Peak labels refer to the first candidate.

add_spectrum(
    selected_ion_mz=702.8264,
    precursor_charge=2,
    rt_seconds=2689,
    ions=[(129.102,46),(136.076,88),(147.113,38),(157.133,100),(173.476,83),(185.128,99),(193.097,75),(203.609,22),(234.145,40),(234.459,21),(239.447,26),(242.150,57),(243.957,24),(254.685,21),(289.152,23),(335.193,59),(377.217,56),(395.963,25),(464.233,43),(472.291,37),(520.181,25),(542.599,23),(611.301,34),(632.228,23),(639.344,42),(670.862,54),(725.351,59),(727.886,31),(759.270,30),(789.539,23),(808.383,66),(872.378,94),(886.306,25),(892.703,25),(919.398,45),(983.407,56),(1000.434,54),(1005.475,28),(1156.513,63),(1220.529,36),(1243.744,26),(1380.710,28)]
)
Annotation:
- y1, 147.113
- y2, 234.145
- y3, 335.193
- y4, 464.233
- y5, 611.301
- y6, 725.351
- y7, 872.378
- y8, 1000.434
- y10, 1220.529
- b2, 185.128
- b3, 242.150
- y1-H2O, 129.102
- y7-CH4SO, 808.383
- y8-NH3, 983.407
- a2, 157.133
- imm Y, 136.076
Best match: LAGYQM[Oxidation]NFETSK, probability 99%
Formula: C61H93N15O21S
Monoisotopic mass: 1403.6391 Da
Error: -0.6 ppm
Bond coverage: 10 of 11
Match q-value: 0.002
From protein: Non-selective voltage-gated ion channel VDAC1 (Vdac1, Q60932)
Observed mass: 1403.638 Da
Cleavage: one end was not made by the enzyme
Residues the ladder does not order: L1-A2

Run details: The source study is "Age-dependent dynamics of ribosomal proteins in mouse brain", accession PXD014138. Source organism: Mus musculus. Recorded for this sample: strain: CD-1 IGS. Digestion enzyme: trypsin. The instrument was Orbitrap Fusion.